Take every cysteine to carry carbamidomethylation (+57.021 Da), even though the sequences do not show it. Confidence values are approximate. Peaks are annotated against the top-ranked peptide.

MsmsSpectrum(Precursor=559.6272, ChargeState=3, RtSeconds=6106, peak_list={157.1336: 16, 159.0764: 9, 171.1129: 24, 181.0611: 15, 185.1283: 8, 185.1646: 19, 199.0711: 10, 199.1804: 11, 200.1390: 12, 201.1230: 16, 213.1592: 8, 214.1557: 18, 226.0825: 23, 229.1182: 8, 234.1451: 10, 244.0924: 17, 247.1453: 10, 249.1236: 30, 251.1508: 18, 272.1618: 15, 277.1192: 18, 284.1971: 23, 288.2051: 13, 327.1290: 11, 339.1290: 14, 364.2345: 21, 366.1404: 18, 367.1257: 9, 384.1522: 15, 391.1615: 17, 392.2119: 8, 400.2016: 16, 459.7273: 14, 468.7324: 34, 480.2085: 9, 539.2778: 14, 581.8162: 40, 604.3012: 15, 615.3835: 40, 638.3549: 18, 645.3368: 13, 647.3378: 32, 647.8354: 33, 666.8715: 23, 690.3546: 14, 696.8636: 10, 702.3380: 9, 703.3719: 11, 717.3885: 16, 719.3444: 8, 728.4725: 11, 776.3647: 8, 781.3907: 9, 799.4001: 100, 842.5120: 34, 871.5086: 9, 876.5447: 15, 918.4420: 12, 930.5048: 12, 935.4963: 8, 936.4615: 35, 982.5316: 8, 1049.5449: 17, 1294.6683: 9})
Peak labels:
y2 +SK	234.15
y4 +SA	392.21
y5 +F	539.28
y6 +Y	702.34
y7 +P	799.40
y7++	400.20
y8 +H	936.46
y8++	468.73
y9 +L	1049.54
y10++ +L	581.82
y11++ +L	638.35
y12++ +G	666.87
y13++ +T	717.39
b2 +EN	244.09
y7-H2O	781.39
y8-H2O	918.44
y8-H2O++	459.73
b2-H2O	226.08
b3-H2O	327.13
b4-H2O	384.15
internal TGL	272.16
internal GLL	284.20
internal LLH	364.23
Candidate: ENTGLLLHPYFSASK
P(correct): 0.99
Molecular formula: C77H117N19O23
Calculated monoisotopic mass: 1675.8570 Da
Matched intensity: 45%
Bond coverage: 11 of 14
From protein: Glycerol kinase (glpK, O66746)
Measured neutral mass: 1675.860 Da

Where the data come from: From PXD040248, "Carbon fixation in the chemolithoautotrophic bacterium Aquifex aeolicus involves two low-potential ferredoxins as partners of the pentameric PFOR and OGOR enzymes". The sample under study is from Aquifex aeolicus. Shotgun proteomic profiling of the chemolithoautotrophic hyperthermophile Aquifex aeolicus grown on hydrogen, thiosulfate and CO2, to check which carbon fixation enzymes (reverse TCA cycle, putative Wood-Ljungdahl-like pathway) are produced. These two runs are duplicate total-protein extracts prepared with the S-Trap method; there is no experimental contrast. Sample conditions: strain: VF5; material: cells; medium: SME mineral medium with H2/CO2 and thiosulfate; time: late exponential phase; extract: soluble fraction. The digest was prepared with trypsin. The fragmentation method was HCD, and the measurements were made on Q Exactive.